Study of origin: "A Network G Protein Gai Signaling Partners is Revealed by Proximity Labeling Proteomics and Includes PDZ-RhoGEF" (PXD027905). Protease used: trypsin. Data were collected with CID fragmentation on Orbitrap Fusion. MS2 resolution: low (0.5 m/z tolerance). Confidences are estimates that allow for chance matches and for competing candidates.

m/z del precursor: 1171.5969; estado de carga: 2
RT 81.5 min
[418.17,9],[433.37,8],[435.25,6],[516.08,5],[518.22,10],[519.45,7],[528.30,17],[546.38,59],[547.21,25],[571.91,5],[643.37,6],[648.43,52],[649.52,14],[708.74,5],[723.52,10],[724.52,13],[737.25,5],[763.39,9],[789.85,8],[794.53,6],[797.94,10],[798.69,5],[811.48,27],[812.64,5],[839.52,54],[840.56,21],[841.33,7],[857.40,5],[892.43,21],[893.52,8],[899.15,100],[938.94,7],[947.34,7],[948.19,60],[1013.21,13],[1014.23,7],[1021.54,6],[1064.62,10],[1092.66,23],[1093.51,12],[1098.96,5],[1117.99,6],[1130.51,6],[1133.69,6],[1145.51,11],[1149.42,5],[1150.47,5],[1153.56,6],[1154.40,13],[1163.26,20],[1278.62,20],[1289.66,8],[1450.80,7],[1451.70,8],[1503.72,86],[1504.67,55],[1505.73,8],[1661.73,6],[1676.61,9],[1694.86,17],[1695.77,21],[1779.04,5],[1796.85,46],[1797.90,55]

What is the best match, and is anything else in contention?
(+229.16)-TSQPPVPQGEAEEDSQGK(+229.16)
Posterior probability: 0.99
Other contenders: none

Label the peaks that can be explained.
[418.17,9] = b2,[433.37,8] = y2,[435.25,6] = unknown,[516.08,5] = unknown,[518.22,10] = a3,[519.45,7] = unknown,[528.30,17] = b3-H2O,[546.38,59] = b3,[547.21,25] = b3 iso1,[571.91,5] = unknown,[643.37,6] = b4,[648.43,52] = y4,[649.52,14] = y4 iso1,[708.74,5] = unknown,[723.52,10] = b5-NH3,[724.52,13] = unknown,[737.25,5] = unknown,[763.39,9] = y5,[789.85,8] = unknown,[794.53,6] = unknown,[797.94,10] = unknown,[798.69,5] = unknown,[811.48,27] = a6,[812.64,5] = unknown,[839.52,54] = b6,[840.56,21] = b6 iso1,[841.33,7] = unknown,[857.40,5] = unknown,[892.43,21] = y6,[893.52,8] = y6 iso1,[899.15,100] = y15++,[938.94,7] = unknown,[947.34,7] = unknown,[948.19,60] = unknown,[1013.21,13] = unknown,[1014.23,7] = unknown,[1021.54,6] = y7,[1064.62,10] = b8,[1092.66,23] = y8,[1093.51,12] = y8 iso1,[1098.96,5] = unknown,[1117.99,6] = unknown,[1130.51,6] = unknown,[1133.69,6] = unknown,[1145.51,11] = unknown,[1149.42,5] = unknown,[1150.47,5] = unknown,[1153.56,6] = unknown,[1154.40,13] = unknown,[1163.26,20] = unknown,[1278.62,20] = y10,[1289.66,8] = unknown,[1450.80,7] = b12,[1451.70,8] = unknown,[1503.72,86] = y12,[1504.67,55] = y12 iso1,[1505.73,8] = unknown,[1661.73,6] = unknown,[1676.61,9] = unknown,[1694.86,17] = b14,[1695.77,21] = b14 iso1,[1779.04,5] = y15-H2O,[1796.85,46] = y15,[1797.90,55] = y15 iso1

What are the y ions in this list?
y2, y4, y5, y6, y7, y8, y10, y12 and y15.

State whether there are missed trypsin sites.
No, none.